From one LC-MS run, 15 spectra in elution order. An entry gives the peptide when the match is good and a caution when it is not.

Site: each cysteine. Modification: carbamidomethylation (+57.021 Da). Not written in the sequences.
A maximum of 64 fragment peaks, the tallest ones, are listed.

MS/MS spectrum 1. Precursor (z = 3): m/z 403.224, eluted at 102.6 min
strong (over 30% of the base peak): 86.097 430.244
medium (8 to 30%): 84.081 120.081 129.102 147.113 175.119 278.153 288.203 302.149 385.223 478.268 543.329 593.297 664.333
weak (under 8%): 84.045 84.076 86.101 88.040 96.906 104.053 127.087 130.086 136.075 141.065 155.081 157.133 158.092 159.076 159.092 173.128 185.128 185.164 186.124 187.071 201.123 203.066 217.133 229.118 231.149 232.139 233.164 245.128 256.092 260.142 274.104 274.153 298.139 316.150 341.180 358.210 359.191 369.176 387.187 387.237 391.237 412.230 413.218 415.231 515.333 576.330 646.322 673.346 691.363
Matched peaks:
K-NH3 immonium: 84.081
L/I immonium: 86.097
D immonium: 88.040
M immonium: 104.053
F immonium: 120.081
int. GP-CO: 127.087
y_1-H2O: 129.102
y_1-NH3: 130.086
y_1: 147.113
int. GP: 155.081
int. IA-CO: 157.133
int. AD-CO: 159.076
int. SL-CO: 173.128
int. IA: 185.128
b_2: 186.124
int. AD: 187.071
int. SL: 201.123
int. DS: 203.066
int. PF-CO: 217.133
int. PF: 245.128
int. ADS-H2O: 256.092
y_2-H2O: 260.142
int. ADS: 274.104
y_2: 278.153
int. DSL-H2O: 298.139
int. GPF: 302.149
int. DSL: 316.150
int. PFI: 358.210
int. IADS: 387.187
y_3: 391.237
b_4-H2O: 412.230
b_4-NH3: 413.218
int. GPFI: 415.231
b_4: 430.244
y_4: 478.268
a_5: 515.333
b_5: 543.329
y_5: 593.297
y_6-H2O: 646.322
y_6: 664.333
Sequences that fit:
#1 KGPFIADSLMK via the M+1 peak | 99%

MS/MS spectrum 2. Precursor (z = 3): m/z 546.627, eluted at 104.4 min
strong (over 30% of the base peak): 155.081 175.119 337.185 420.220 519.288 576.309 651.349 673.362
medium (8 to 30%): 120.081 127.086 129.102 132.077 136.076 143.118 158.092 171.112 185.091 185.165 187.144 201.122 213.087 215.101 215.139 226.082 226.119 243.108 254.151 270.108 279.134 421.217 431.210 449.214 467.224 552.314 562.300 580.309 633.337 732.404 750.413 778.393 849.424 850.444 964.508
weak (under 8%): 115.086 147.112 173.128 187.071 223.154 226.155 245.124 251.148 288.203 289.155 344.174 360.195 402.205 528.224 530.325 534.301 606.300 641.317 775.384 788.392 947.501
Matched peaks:
int. PG-CO: 127.086
int. AV-CO: 143.118
int. PG: 155.081
y_1-NH3: 158.092
int. AV: 171.112
int. TV-CO: 173.128
y_1: 175.119
int. TV: 201.122
b_2-H2O: 213.087
int. VD: 215.101
int. HI-CO: 223.154
y_2-NH3: 245.124
int. HI: 251.148
int. PGV: 254.151
int. DPG: 270.108
y_7²⁺: 337.185
y_4-H2O: 402.205
y_4: 420.220
b_4-H2O: 449.214
b_4: 467.224
y_5: 519.288
a_5: 552.314
b_5-H2O: 562.300
y_6: 576.309
b_5: 580.309
b_6-H2O: 633.337
b_6: 651.349
y_7: 673.362
b_7-H2O: 732.404
b_7: 750.413
y_8: 788.392
b_9: 964.508
Sequences that fit:
#1 ETVHIAVVDPGVGTSR via the M+1 peak | 99%

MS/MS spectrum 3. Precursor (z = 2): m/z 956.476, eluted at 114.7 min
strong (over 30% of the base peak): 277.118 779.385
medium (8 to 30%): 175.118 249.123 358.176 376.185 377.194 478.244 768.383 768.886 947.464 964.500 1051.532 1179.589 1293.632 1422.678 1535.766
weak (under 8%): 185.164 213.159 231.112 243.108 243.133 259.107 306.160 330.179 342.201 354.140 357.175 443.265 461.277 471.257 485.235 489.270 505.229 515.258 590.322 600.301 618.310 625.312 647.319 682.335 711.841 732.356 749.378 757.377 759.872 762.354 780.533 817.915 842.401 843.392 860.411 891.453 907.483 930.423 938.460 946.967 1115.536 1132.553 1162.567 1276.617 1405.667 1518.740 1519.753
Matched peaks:
y_1: 175.118
int. VL-CO: 185.164
int. VL: 213.159
int. NQ: 243.108
int. LE: 243.133
a_2: 249.123
b_2-H2O: 259.107
b_2: 277.118
y_2: 306.160
int. VLE: 342.201
int. LEN: 357.175
b_3-H2O: 358.176
b_3: 376.185
y_3: 377.194
a_4: 461.277
b_4-H2O: 471.257
y_4: 478.244
int. LENQ: 485.235
b_4: 489.270
b_5-H2O: 600.301
b_5: 618.310
y_5: 625.312
y_12²⁺: 647.319
y_6: 682.335
y_13²⁺: 711.841
b_6: 732.356
y_14-NH3²⁺: 759.872
y_7-NH3: 762.354
y_14²⁺: 768.383
y_14²⁺ iso1: 768.886
y_7: 779.385
y_15²⁺: 817.915
b_7-H2O: 842.401
b_7-NH3: 843.392
b_7: 860.411
y_16²⁺: 891.453
y_8: 907.483
b_8-NH3: 930.423
prec-H2O²⁺: 946.967
prec-H2O²⁺ iso1: 947.464
y_9: 964.500
y_10: 1051.532
b_10-NH3: 1115.536
b_10: 1132.553
y_11-NH3: 1162.567
y_11: 1179.589
y_12-NH3: 1276.617
y_12: 1293.632
y_13: 1422.678
y_14-NH3: 1518.740
y_14-NH3 iso1: 1519.753
y_14: 1535.766
Sequences that fit:
#1 EFVLENQSGKPGFTAMR via the M+1 peak | 99%

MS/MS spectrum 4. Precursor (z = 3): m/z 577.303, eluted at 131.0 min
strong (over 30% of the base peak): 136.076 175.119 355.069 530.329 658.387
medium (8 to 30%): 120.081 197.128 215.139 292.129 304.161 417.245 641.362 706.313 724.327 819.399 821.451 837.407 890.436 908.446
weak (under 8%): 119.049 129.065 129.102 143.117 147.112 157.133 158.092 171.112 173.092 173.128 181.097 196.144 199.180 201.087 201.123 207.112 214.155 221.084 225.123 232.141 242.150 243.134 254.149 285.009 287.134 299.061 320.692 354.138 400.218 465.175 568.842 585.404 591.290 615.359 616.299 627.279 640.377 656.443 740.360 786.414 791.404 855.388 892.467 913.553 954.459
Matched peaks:
Y immonium: 136.076
y_1-NH3: 158.092
y_1: 175.119
int. IQ-CO: 214.155
a_2: 215.139
b_2-H2O: 225.123
int. IQ: 242.150
b_2: 243.134
y_2-NH3: 287.134
int. YQ: 292.129
y_2: 304.161
y_5-H2O²⁺: 320.692
int. HTD: 354.138
y_3-NH3: 400.218
y_3: 417.245
y_4: 530.329
b_5-H2O: 591.290
y_5-H2O: 640.377
y_5-NH3: 641.362
y_5: 658.387
b_6-H2O: 706.313
b_6: 724.327
b_7-H2O: 819.399
y_6: 821.451
b_7: 837.407
b_8-H2O: 890.436
b_8: 908.446
Sequences that fit:
#1 EIQHTDLAYQLLER via the M+1 peak | 99%

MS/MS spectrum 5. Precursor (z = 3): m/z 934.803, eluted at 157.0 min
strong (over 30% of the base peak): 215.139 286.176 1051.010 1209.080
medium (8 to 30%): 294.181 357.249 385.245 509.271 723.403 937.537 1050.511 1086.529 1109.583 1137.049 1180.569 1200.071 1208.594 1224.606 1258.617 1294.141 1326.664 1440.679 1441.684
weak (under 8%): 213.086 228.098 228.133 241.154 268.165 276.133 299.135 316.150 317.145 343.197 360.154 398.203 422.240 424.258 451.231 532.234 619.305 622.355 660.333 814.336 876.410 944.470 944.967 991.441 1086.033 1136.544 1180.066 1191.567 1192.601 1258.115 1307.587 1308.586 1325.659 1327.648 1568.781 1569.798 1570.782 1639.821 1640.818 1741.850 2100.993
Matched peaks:
int. PD: 213.086
b_2: 215.139
int. AVG: 228.133
b_3-H2O: 268.165
int. QF: 276.133
b_3: 286.176
y_2: 294.181
int. GSTA: 317.145
a_4: 357.249
int. PDF: 360.154
b_4: 385.245
y_3: 422.240
b_5-H2O: 424.258
y_4: 509.271
y_5: 622.355
int. PDFTAK: 660.333
y_6: 723.403
y_8: 937.537
y_17²⁺: 944.470
y_17²⁺ iso1: 944.967
y_19²⁺: 1050.511
y_19²⁺ iso1: 1051.010
y_20²⁺: 1086.033
y_20²⁺ iso1: 1086.529
y_10: 1109.583
y_21²⁺: 1136.544
y_21²⁺ iso1: 1137.049
y_22²⁺: 1180.066
y_22²⁺ iso1: 1180.569
y_23-NH3²⁺: 1200.071
y_11: 1224.606
y_24²⁺: 1258.115
y_24²⁺ iso1: 1258.617
y_12: 1325.659
y_12 iso1: 1326.664
b_26²⁺: 1327.648
y_13: 1440.679
y_13 iso1: 1441.684
y_14: 1568.781
y_15: 1639.821
y_15 iso1: 1640.818
Sequences that fit:
#1 TLAVGSTAPDFTAKDTN(deam)GDTITLSQFK via the M+2 peak | 90%

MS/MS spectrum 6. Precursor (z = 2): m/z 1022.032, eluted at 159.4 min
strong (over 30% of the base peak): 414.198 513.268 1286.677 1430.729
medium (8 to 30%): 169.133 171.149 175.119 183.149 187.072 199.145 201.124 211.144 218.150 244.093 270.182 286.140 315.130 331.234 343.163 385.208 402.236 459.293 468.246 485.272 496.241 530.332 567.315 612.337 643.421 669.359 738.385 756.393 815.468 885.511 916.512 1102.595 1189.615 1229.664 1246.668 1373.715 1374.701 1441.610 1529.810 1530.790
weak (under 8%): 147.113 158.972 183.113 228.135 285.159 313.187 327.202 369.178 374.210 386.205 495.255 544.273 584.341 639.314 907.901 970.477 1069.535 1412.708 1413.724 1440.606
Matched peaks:
y_1: 147.113
a_2: 171.149
int. AD: 187.072
b_2: 199.145
y_2-NH3: 201.124
y_2: 218.150
int. QV: 228.135
int. DQ: 244.093
b_3: 270.182
int. QVG: 285.159
int. VAD: 286.140
int. IAGA: 313.187
int. ADQ: 315.130
y_3: 331.234
int. DQV: 343.163
b_4: 385.208
int. VADQ: 414.198
y_5: 459.293
a_5: 485.272
b_5-H2O: 495.255
b_5-NH3: 496.241
b_5: 513.268
y_6: 530.332
a_6: 584.341
b_6: 612.337
y_7: 643.421
b_7: 669.359
b_8-H2O: 738.385
b_8: 756.393
y_9: 815.468
y_10: 916.512
y_11: 1102.595
y_12: 1189.615
y_13: 1286.677
y_14: 1373.715
y_15-H2O: 1412.708
y_15-NH3: 1413.724
y_15: 1430.729
y_16: 1529.810
Sequences that fit:
#1 VVADQVGSPSWTGDIAGAIAK via the M+1 peak | 99%

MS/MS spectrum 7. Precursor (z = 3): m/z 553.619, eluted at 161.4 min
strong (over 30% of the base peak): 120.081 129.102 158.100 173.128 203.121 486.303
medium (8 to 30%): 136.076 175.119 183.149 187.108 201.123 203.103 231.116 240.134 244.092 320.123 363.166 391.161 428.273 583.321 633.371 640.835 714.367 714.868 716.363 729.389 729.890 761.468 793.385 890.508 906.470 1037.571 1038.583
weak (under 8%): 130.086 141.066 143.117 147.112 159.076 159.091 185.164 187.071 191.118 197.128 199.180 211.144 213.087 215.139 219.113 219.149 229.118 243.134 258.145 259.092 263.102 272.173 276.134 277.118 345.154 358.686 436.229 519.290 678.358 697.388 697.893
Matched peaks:
F immonium: 120.081
y_1: 175.119
int. AF-CO: 191.118
int. TL-H2O: 197.128
a_2: 203.121
int. TL: 215.139
int. AF: 219.113
b_2: 231.116
int. EK-H2O: 240.134
int. DGA: 244.092
int. EK: 258.145
int. FD: 263.102
int. GAF: 276.134
int. FE: 277.118
int. FDG: 320.123
int. FDGA: 391.161
y_4: 486.303
y_8²⁺: 519.290
y_10²⁺: 583.321
y_5: 633.371
y_11²⁺: 640.835
y_12²⁺: 714.367
y_12²⁺ iso1: 714.868
y_6: 761.468
y_7: 890.508
y_8: 1037.571
y_8 iso1: 1038.583
Sequences that fit:
#1 MVFDGAFEKFPTLR via the M+1 peak | 99%

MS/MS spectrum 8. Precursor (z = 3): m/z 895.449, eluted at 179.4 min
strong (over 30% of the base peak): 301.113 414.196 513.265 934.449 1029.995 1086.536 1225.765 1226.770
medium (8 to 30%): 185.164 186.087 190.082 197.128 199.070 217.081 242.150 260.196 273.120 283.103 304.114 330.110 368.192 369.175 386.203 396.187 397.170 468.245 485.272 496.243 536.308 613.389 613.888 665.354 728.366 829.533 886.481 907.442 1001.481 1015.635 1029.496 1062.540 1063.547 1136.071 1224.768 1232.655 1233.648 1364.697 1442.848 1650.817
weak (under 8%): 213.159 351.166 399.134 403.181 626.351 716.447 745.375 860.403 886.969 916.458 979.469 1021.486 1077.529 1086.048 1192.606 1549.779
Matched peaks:
y_2: 260.196
a_3: 273.120
b_3-H2O: 283.103
b_3: 301.113
a_4: 386.203
b_4-H2O: 396.187
b_4-NH3: 397.170
b_4: 414.196
a_5: 485.272
b_5-NH3: 496.243
b_5: 513.265
y_4: 536.308
b_6: 626.351
y_5: 665.354
y_8: 934.449
b_20-NH3²⁺: 1001.481
y_19²⁺: 1029.496
y_19²⁺ iso1: 1029.995
y_9: 1062.540
y_9 iso1: 1063.547
y_20-NH3²⁺: 1077.529
y_20²⁺: 1086.048
y_11: 1232.655
Sequences that fit:
#1 N(deam)GQIVIGSTYTNAMGLKPGDEFEIK via the M+1 peak | 80%
#2 NGQ(deam)IVIGSTYTNAMGLKPGDEFEIK via the M+1 peak | 10%

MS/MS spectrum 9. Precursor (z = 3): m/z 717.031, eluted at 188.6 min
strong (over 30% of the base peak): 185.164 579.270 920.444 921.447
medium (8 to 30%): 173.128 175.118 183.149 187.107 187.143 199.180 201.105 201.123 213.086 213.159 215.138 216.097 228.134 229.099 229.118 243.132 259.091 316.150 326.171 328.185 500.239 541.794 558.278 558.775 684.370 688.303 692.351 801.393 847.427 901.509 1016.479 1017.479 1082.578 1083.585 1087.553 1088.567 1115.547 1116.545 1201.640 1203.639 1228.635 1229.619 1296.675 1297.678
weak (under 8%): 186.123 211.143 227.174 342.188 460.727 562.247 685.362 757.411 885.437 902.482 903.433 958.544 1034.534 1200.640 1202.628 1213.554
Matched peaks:
y_1: 175.118
b_5²⁺: 316.150
y_7²⁺: 460.727
b_4: 500.239
b_10²⁺: 558.278
b_10²⁺ iso1: 558.775
y_4-NH3: 562.247
y_4: 579.270
b_6: 688.303
y_5: 692.351
b_7: 801.393
y_7: 920.444
y_7 iso1: 921.447
b_9: 1016.479
b_9 iso1: 1017.479
a_10: 1087.553
b_10: 1115.547
b_10 iso1: 1116.545
a_11: 1200.640
a_11 iso1: 1201.640
b_11: 1228.635
y_10-NH3: 1229.619
Sequences that fit:
#1 VRDEMGLTNVIPMIPFCR via the M+1 peak | 99%

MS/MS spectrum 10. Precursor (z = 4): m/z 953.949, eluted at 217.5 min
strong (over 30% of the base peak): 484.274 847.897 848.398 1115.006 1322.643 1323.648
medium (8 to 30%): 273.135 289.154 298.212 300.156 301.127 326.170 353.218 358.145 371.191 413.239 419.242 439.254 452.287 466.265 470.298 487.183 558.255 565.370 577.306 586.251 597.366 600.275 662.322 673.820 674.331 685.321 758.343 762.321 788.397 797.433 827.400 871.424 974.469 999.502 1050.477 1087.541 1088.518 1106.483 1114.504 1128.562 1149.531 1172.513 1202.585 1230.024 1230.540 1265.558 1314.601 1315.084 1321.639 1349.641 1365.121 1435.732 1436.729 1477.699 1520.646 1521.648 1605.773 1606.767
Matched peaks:
int. LAD: 300.156
int. PEM: 358.145
b_4: 371.191
int. LADL: 413.239
int. DLLP: 439.254
b_5-H2O: 466.265
b_5: 484.274
b_6: 597.366
y_11²⁺: 673.820
int. PEMEVV: 685.321
y_14²⁺: 848.398
y_19-NH3²⁺: 1106.483
y_19²⁺: 1115.006
y_20²⁺: 1172.513
y_21²⁺: 1230.024
y_22²⁺: 1265.558
y_23²⁺: 1315.084
Sequences that fit:
#1 ALADLLPEMEVVADDPFSSDPHN(deam)PELMSDEVRDR via the M+2 peak | 85%
#2 none of these | 15%

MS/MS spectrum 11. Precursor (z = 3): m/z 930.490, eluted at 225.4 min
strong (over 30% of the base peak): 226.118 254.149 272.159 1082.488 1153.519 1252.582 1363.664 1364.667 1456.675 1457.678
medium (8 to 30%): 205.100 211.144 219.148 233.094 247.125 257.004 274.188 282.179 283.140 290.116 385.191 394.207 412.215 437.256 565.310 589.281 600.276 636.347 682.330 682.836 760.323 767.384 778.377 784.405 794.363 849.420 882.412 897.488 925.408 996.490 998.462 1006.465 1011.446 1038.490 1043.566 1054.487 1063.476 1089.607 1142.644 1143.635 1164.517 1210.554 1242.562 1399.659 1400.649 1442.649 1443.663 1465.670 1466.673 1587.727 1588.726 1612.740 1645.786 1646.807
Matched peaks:
int. ASL-H2O: 254.149
int. ASL: 272.159
y_2: 274.188
int. PIA: 282.179
int. GPQ: 283.140
b_5-H2O: 412.215
y_3: 437.256
y_4: 565.310
y_5: 636.347
y_12²⁺: 682.330
y_12²⁺ iso1: 682.836
y_6: 767.384
y_7: 882.412
b_10-H2O: 897.488
y_8: 1011.446
y_9: 1082.488
b_12: 1142.644
y_10: 1153.519
y_12: 1363.664
y_12 iso1: 1364.667
y_15: 1645.786
Sequences that fit:
#1 SAASLLTSLANLGPQPIAAEDMAQYVR via the M+2 peak | 90%

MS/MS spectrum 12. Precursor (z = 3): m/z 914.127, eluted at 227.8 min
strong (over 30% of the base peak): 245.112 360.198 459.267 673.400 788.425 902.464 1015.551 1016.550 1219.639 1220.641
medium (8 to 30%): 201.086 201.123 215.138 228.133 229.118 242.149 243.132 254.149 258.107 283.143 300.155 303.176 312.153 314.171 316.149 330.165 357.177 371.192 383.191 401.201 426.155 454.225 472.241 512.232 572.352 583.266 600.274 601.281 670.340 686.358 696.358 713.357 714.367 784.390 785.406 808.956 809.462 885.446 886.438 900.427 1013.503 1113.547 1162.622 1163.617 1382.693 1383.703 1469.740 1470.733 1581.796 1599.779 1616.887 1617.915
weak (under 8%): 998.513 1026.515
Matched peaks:
int. EA: 201.086
int. SL: 201.123
int. TL: 215.138
int. LN: 228.133
int. DL: 229.118
int. LQ: 242.149
int. LE: 243.132
b_3-H2O: 254.149
int. QE: 258.107
int. LAD: 300.155
y_2: 303.176
int. SLE-H2O: 312.153
int. LEA: 314.171
int. SLE: 330.165
int. DLQ: 357.177
y_3: 360.198
int. LQE: 371.192
b_4-H2O: 383.191
b_4: 401.201
b_5-H2O: 454.225
y_4: 459.267
b_5: 472.241
y_5: 572.352
b_6-H2O: 583.266
b_6: 601.281
y_6: 673.400
b_7-H2O: 696.358
b_7: 714.367
b_8: 785.406
y_7: 788.425
y_8-NH3: 885.446
b_9: 900.427
y_8: 902.464
y_9-NH3: 998.513
b_10: 1013.503
y_9: 1015.551
y_9 iso1: 1016.550
y_10: 1162.622
y_10 iso1: 1163.617
y_11: 1219.639
y_11 iso1: 1220.641
y_12: 1382.693
y_12 iso1: 1383.703
y_13: 1469.740
y_13 iso1: 1470.733
Sequences that fit:
#1 ASLEAELADLQESYGFLNDTLVGQR via the M+1 peak | 98%

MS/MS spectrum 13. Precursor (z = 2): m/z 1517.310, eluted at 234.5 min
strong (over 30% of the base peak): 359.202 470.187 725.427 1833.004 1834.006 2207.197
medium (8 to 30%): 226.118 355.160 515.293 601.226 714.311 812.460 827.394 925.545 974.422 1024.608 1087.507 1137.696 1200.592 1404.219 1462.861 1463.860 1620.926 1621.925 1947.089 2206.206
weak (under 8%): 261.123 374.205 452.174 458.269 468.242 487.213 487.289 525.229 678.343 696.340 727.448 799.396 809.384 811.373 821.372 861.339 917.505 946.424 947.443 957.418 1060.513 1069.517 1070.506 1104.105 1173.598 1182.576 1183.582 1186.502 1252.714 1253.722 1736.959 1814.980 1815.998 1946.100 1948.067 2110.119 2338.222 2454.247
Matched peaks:
int. PQ: 226.118
int. PY: 261.123
int. PQE: 355.160
y_3: 359.202
int. PYL: 374.205
y_4: 458.269
int. LPQE: 468.242
int. PQED: 470.187
y_5: 515.293
int. PQEDM: 601.226
b_6-H2O: 678.343
y_7: 725.427
a_7: 799.396
b_7-H2O: 809.384
y_8: 812.460
b_7: 827.394
y_9: 925.545
y_10: 1024.608
b_9: 1087.507
y_11: 1137.696
b_10-H2O: 1182.576
b_10-H2O iso1: 1183.582
b_10: 1200.592
y_12: 1252.714
y_12 iso1: 1253.722
y_14: 1462.861
y_14 iso1: 1463.860
y_16: 1620.926
y_16 iso1: 1621.925
y_18-H2O: 1814.980
y_18-H2O iso1: 1815.998
y_18: 1833.004
y_18 iso1: 1834.006
y_19: 1946.100
y_19 iso1: 1947.089
y_21: 2206.206
y_21 iso1: 2207.197
Sequences that fit:
#1 ILPQEDMPYLPDGTPLDIVLSPLGVPSR via the M+1 peak | 99%

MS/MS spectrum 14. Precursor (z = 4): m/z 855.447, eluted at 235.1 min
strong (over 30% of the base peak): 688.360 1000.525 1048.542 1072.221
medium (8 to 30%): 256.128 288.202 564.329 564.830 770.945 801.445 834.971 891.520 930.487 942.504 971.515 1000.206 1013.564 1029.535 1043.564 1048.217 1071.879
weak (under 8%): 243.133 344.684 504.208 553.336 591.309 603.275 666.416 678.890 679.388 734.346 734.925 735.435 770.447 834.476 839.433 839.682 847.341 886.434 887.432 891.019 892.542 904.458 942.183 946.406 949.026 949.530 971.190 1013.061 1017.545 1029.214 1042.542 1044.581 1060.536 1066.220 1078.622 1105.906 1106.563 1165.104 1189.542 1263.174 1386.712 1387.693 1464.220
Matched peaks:
y_6²⁺: 344.684
int. PTLAGL: 553.336
y_5: 591.309
y_6: 688.360
b_7: 734.346
y_7: 801.445
b_9: 904.458
y_8: 930.487
b_10: 1017.545
y_9: 1043.564
y_12: 1386.712
Sequences that fit:
#1 GMYPTLAGLIVQNAPYDKVEDVLEIPSLSER via the M+1 peak | 85%
#2 none of these | 15%

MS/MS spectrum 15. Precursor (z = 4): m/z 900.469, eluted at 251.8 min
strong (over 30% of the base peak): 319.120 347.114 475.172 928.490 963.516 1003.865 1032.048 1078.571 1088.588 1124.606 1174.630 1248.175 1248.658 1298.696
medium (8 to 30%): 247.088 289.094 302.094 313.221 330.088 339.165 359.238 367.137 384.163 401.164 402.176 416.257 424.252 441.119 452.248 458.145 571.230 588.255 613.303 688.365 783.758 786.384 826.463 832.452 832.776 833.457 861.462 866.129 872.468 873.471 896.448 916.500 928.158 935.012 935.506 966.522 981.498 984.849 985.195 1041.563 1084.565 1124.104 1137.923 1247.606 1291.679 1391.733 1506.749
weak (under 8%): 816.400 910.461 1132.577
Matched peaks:
int. CQ: 289.094
a_2: 319.120
b_2: 347.114
y_3: 359.238
int. CQL: 402.176
b_3-NH3: 458.145
b_3: 475.172
b_4-NH3: 571.230
b_4: 588.255
y_18³⁺: 688.365
y_22³⁺: 832.452
y_23³⁺: 866.129
y_24³⁺: 928.158
y_24³⁺ iso1: 928.490
y_16²⁺: 935.012
y_16²⁺ iso1: 935.506
y_17²⁺: 963.516
y_26³⁺: 984.849
y_27³⁺: 1003.865
y_18²⁺: 1032.048
y_28³⁺: 1041.563
y_19²⁺: 1088.588
y_20²⁺: 1124.104
y_20²⁺ iso1: 1124.606
y_21²⁺: 1174.630
y_22²⁺: 1248.175
y_23²⁺: 1298.696
y_24²⁺: 1391.733
Sequences that fit:
#1 WCQLGGLWTFTALHGAFGLIGFMLRQFEIAR via the M+2 peak | 90%

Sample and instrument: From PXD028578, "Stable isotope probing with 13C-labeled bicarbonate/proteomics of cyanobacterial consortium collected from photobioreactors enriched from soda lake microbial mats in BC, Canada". The sample: organism: cyanobacterial consortium (Candidatus Phormidium alkaliphilum with heterotrophic bacteria); material: cell pellet; treatment: 13C-bicarbonate (2% 13C); setting: stirred photobioreactor, 16:8 h light:dark. The protein sample was treated with trypsin for digestion. How were the spectra acquired? On Q Exactive, using HCD.